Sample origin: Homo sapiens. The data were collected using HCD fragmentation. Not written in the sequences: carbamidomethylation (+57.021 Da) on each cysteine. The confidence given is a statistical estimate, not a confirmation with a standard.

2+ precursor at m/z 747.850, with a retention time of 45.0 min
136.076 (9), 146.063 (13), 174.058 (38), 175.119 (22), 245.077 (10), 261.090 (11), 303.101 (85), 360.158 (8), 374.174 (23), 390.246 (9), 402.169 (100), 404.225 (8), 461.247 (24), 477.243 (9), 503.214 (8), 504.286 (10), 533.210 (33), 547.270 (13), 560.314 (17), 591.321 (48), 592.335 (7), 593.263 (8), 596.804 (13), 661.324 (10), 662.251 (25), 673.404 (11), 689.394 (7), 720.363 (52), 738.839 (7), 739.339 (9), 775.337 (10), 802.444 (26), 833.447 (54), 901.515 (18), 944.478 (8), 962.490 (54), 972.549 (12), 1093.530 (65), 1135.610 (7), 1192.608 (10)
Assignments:
175.119  y1+
390.246  y3+
504.286  y4+
591.321  y5+
720.363  y6+
833.447  y7+
962.490  y8+
1093.530  y9+
547.270  y9++
1192.608  y10+
596.804  y10++
944.478  y8-H2O+
739.339  p-NH3++
261.090  internal ME
360.158  internal VME
374.174  internal MEL
503.214  internal MELE
Possible sequences:
  [Carbamyl]-MQVMELESNSKR 0.90
Modified residues: carbamylation on the N-terminus
Molecular formula: C59H103N19O22S2
Matched intensity: 46%
Protein's organism: Homo sapiens
Measured neutral mass: 1493.685 Da